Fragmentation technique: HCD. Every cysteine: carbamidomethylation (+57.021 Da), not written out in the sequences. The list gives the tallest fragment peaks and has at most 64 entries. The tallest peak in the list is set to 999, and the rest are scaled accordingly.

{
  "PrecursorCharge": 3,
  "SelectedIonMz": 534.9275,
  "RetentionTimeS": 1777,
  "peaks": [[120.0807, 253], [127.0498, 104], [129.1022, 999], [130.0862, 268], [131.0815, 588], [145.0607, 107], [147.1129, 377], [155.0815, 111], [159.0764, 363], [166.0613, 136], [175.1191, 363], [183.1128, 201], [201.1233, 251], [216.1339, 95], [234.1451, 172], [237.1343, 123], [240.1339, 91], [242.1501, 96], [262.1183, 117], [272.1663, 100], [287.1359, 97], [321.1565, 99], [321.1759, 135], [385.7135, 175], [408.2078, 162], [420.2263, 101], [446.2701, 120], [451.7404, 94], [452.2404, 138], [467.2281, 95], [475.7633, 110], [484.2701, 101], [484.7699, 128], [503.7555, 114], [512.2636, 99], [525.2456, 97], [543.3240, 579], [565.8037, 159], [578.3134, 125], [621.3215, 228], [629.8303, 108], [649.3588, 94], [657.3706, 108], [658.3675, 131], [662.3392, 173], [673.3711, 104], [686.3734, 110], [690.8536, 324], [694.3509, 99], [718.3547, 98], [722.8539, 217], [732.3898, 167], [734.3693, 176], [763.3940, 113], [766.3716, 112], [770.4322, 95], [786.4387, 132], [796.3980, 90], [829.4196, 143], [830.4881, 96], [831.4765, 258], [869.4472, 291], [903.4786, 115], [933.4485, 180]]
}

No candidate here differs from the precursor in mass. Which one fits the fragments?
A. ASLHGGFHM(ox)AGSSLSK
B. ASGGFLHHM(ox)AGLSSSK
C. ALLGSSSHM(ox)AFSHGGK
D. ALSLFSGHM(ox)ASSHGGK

Candidate B.

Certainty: 99%
Explained peaks: 120.0807 [immonium F], 129.1022 [y1-H2O], 130.0862 [y1-NH3], 131.0815 [a2], 147.1129 [y1], 159.0764 [b2], 216.1339 [y2-H2O], 234.1451 [y2], 242.1501 [internal AGL], 262.1183 [internal GGF], 321.1759 [y3], 408.2078 [y4], 467.2281 [y9²⁺], 578.3134 [y6], 649.3588 [y7], 690.8536 [y14-CH4SO²⁺], 694.3509 [y13²⁺], 722.8539 [y14²⁺], 732.3898 [y8-CH4SO], 734.3693 [y15-CH4SO²⁺], 766.3716 [y15²⁺], 796.3980 [y8], 869.4472 [y9-CH4SO], 933.4485 [y9]